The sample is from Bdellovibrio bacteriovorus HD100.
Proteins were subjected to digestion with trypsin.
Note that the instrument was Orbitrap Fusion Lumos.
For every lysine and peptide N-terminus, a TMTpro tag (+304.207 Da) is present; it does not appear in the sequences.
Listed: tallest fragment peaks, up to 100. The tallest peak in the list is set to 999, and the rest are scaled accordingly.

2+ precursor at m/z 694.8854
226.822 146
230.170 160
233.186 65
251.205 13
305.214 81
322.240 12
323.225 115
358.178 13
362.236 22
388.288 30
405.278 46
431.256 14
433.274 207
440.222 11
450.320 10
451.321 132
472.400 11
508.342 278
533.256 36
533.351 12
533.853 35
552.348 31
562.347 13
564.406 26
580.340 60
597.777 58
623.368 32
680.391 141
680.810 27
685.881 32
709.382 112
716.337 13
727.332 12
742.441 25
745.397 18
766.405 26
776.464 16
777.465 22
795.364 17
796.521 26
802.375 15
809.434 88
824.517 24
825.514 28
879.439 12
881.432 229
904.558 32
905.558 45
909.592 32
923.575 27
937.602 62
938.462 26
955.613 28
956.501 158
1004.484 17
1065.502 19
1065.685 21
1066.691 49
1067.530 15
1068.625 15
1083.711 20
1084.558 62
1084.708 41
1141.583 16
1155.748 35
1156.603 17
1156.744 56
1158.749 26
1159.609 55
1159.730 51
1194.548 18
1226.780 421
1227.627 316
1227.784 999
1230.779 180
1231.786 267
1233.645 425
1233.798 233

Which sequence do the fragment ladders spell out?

In neutral form, the 2+ precursor at m/z 694.8854 has a mass of 1387.756 Da.

y ions, from the C-terminus, starting at water plus a proton (19.018):
y1 451.321: +432.303 = K(+304.21)
y2 508.342: +57.021 = G
y3 623.368: +115.026 = D
y4 680.391: +57.023 = G
y5 809.434: +129.043 = E
y6 956.501: +147.067 = F
Whole peptide (MH+) minus the last y ion: 432.26 = Q with the terminal +304.21

b series | from N-terminus | start H+ (1.007):
b1 433.274: +432.267 = Q with the terminal +304.21
b2 580.340: +147.066 = F
b3 709.382: +129.042 = E
b4 766.405: +57.023 = G
b5 881.432: +115.027 = D
b6 938.462: +57.030 = G
From the end of the b ladder to the whole peptide (MH+, less water): 432.29 = K(+304.21)

QFEGDGK is the matched peptide, and its calculated mass is 1387.759 Da.

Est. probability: 0.99
Fragment annotation:
305.21	whole tag
405.28	a1
433.27	b1
451.32	y1
508.34	y2
552.35	a2
580.34	b2
623.37	y3
680.39	y4
685.88	parent-H2O++
709.38	b3
766.41	b4
809.43	y5
881.43	b5
938.46	b6
956.50	y6
Further peaks fit a co-eluting peptide: HGHNEADEPSATQPLM[Oxidation]YQK, 4+, precursor 695.10. Ions: y3 742.44, b5 879.44, b7 1065.50, b8 1194.55